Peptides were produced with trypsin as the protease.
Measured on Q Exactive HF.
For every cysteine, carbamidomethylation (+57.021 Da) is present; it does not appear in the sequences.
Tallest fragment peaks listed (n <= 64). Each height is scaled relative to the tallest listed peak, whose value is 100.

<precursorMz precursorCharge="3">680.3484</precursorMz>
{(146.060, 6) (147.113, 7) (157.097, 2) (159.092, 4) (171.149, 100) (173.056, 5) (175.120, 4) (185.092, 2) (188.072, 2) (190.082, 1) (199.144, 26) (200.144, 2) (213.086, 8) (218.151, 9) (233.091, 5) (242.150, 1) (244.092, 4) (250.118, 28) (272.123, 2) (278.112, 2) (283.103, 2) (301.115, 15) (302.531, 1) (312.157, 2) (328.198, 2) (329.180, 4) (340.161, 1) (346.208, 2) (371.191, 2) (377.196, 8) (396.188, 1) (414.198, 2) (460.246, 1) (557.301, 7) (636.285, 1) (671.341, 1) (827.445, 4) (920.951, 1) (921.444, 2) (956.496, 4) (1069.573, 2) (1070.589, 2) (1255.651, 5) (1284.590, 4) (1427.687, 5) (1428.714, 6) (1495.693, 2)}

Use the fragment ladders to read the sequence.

Given a precursor m/z of 680.3484 and a charge of 3+, the neutral mass equals 2038.023 Da.

y series, reading in from the C-terminus, initial value water plus a proton (19.018):
y1 147.113: +128.095 = K
y2 218.151: +71.038 = A
y3 346.208: +128.057 = Q
y4 460.246: +114.038 = N
y5 557.301: +97.055 = P
y6 671.341: +114.040 = N
y7 827.445: +156.104 = R
y8 956.496: +129.051 = E
y9 1069.573: +113.077 = L/I
y10 1255.651: +186.078 = W
y12 1427.687: +172.036 = possibly D + G
Between the last y ion and the whole peptide (MH+): 611.34 = a gap of unknown composition

b series | from N-terminus | start H+ (1.007):
b2 199.144: +198.137 = possibly V + V
b4 371.191: +172.047 = possibly D + G

Given the precursor mass, the b ion at 371.191 and the y ion at 1427.687 break bonds that are 241.16 apart: possibly K + L/I, or L/I + Q

These singly charged ions give only part of the sequence: [198.137 Da][172.047 Da][241.16 Da][172.036 Da]WLERNPNQAK. I and L are not distinguished.

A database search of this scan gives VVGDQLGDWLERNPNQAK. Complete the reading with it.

VV weighs 198.137, for the gap of 198.137.
GD weighs 172.048, for the gap of 172.047.
QL weighs 241.143, for the gap of 241.16.
GD weighs 172.048, for the gap of 172.036.
Whole peptide: calculated 2038.023 Da, measured 2038.023.

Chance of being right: 0.99
Peaks accounted for: y1 147.11; internal VG 157.10; imm. W 159.09; a2 171.15; internal GD 173.06; b2 199.14; y2 218.15; internal QL 242.15; internal DQ 244.09; internal VGD 272.12; internal GDQ 301.12; y3-H2O 328.20; y3-NH3 329.18; internal PNQ 340.16; y3 346.21; b4 371.19; internal GDQL 414.20; y4 460.25; y5 557.30; y6 671.34; y7 827.45; y16^2 920.95; y16^2 13C 921.44; y8 956.50; y9 1069.57; y10 1255.65; y12 1427.69